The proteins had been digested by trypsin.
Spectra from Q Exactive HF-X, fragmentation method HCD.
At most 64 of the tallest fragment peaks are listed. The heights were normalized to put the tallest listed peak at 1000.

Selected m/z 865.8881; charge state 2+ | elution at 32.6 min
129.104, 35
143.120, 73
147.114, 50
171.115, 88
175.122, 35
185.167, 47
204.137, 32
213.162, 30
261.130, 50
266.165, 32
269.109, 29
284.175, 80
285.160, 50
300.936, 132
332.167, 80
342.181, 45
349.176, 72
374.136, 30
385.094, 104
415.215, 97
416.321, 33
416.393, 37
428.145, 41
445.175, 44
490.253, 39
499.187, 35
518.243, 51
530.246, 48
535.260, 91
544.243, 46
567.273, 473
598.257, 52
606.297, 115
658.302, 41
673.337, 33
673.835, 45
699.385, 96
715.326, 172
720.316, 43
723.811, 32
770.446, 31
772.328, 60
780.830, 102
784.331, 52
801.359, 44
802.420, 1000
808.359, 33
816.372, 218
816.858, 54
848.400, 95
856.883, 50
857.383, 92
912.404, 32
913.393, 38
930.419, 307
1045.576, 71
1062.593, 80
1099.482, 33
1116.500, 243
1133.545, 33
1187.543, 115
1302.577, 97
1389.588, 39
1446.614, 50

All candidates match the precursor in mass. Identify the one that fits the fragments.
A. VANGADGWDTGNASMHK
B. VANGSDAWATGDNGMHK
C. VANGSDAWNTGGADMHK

Best fit: C
Matched ions (b and y): 10 for A, 16 for B and 20 for C.

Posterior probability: 0.90
Annotated peaks: 147.114 [y1]; 284.175 [y2]; 415.215 [y3]; 530.246 [y4]; 658.302 [y6]; 715.326 [y7]; 816.372 [y8]; 930.419 [y9]; 1116.500 [y10]; 1187.543 [y11]; 1302.577 [y12]; 1389.588 [y13]; 1446.614 [y14]; 723.811 [y14(2+)]; 780.830 [y15(2+)]; 171.115 [b2]; 285.160 [b3]; 342.181 [b4]; 544.243 [b6]; 801.359 [b8]; 129.104 [y1-18]; 266.165 [y2-18]; 912.404 [y9-18]; 913.393 [y9-17]; 1099.482 [y10-17]; 772.328 [y15-17(2+)]; 598.257 [b7-17]; 784.331 [b8-17]; 143.120 [a2]; 856.883 [precursor-18(2+)]; 857.383 [precursor-17(2+)]; 269.109 [internal MH]; 374.136 [internal NGSD]